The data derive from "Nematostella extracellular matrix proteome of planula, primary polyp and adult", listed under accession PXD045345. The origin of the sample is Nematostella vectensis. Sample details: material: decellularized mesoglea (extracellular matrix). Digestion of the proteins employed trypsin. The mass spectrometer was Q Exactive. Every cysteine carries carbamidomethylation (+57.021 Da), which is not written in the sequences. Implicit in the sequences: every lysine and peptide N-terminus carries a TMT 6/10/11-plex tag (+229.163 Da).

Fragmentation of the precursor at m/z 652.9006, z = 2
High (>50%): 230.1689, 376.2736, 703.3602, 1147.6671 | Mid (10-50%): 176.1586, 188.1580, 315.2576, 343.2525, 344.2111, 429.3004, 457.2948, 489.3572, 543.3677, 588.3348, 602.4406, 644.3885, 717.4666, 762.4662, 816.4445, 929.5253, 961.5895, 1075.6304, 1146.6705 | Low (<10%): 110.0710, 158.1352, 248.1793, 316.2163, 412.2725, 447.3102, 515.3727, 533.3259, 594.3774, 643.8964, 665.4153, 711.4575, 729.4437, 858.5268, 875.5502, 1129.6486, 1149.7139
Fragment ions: 230.17 tag ion; 703.36 b(4); 376.27 y(1); 344.21 b(1); 602.44 y(3); 816.44 b(5); 457.29 b(2); 489.36 y(2); 929.53 b(6); 429.30 a(2); 717.47 y(4); 961.59 y(6); 644.39 parent-17^2; 588.33 b(3); 316.22 a(1); 643.90 parent-18^2
Putative peptide: NIMDIIK [high, 99%]
Mass error: -5.6 ppm
Intensity explained: 61%
Bond coverage: 6 of 6
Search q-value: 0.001
Protein: AP-3 complex subunit delta (NEMVEDRAFT_v1g114271, A7SDJ0)
Location: 363-369
Residues whose order the peaks leave open: none